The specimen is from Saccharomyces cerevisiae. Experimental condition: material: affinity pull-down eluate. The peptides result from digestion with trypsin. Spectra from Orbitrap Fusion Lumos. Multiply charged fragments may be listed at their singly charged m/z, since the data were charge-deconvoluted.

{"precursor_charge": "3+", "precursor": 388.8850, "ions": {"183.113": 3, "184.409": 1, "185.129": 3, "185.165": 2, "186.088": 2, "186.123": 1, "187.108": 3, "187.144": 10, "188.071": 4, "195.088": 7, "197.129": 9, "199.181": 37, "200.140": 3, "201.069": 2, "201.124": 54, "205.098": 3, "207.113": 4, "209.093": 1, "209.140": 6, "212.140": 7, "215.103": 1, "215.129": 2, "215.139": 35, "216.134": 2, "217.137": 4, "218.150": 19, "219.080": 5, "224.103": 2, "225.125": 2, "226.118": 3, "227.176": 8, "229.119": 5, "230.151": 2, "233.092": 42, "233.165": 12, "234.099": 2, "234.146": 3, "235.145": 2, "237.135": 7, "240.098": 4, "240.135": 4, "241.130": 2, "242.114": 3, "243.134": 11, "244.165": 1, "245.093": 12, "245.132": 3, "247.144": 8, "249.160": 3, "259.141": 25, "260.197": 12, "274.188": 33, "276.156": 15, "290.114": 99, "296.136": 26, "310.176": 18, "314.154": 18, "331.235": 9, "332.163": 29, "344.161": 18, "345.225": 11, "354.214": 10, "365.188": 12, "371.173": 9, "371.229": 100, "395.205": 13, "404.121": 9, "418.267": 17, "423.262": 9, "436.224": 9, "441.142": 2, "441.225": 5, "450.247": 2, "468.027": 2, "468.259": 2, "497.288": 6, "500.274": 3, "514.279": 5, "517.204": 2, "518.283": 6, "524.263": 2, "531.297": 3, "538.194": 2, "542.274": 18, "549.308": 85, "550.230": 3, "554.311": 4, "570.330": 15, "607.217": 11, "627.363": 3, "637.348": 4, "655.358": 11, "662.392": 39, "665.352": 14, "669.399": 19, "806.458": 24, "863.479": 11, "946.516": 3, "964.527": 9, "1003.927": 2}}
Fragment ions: 310.176: y2 +YK; 423.262: y3 +L; 570.330: y4 +F; 669.399: y5 +V; 806.458: y6 +H; 863.479: y7 +G; 964.527: y8 +T; 201.124: b2 +SI; 946.516: y8-H2O; 183.113: b2-H2O
What it could be:
#1 SITGHVFLYK 0.90
Error: -0.6 ppm
Matched intensity: 14%
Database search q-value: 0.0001
Organism: Saccharomyces cerevisiae
Measured neutral mass: 1163.633 Da
Stretches of unproven order: S1-I2, Y9-K10